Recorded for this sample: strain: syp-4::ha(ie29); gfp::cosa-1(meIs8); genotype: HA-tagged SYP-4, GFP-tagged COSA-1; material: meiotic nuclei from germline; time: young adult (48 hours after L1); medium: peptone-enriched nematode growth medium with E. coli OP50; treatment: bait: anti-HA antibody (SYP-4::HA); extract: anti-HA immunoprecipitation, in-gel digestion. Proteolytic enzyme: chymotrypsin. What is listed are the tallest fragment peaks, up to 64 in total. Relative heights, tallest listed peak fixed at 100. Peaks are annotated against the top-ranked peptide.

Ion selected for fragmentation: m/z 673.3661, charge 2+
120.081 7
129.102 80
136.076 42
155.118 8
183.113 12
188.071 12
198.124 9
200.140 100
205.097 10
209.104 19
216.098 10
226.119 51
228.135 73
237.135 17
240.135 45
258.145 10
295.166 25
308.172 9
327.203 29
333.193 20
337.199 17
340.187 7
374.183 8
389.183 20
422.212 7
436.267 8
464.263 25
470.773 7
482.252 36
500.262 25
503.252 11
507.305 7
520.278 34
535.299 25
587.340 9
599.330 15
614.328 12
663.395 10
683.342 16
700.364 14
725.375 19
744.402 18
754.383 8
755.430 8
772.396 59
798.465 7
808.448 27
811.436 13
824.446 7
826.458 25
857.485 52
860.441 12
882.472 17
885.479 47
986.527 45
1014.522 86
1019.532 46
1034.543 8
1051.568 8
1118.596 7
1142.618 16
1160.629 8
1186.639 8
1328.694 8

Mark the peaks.
295.17,y2
520.28,y4
683.34,y5
811.44,y6
882.47,y7
1019.53,y8
1118.60,y9
228.14,b2
327.20,b3
464.26,b4
535.30,b5
663.40,b6
826.46,b7
1051.57,b9
503.25,y4-NH3
808.45,b7-H2O
1034.54,b9-NH3
200.14,a2
436.27,a4
507.31,a5
798.47,a7
308.17,VHA internal
337.20,HAK internal
389.18,YPQ internal
500.26,HAKY internal
136.08,Y immonium

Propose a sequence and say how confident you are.
* NLVHAKYPQYL | near certain, 99%

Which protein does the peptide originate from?
Adenosylhomocysteinase (ahcy-1, P27604), residues 139 to 149.

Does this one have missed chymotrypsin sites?
The sequence shows 2: after L2 and Y10.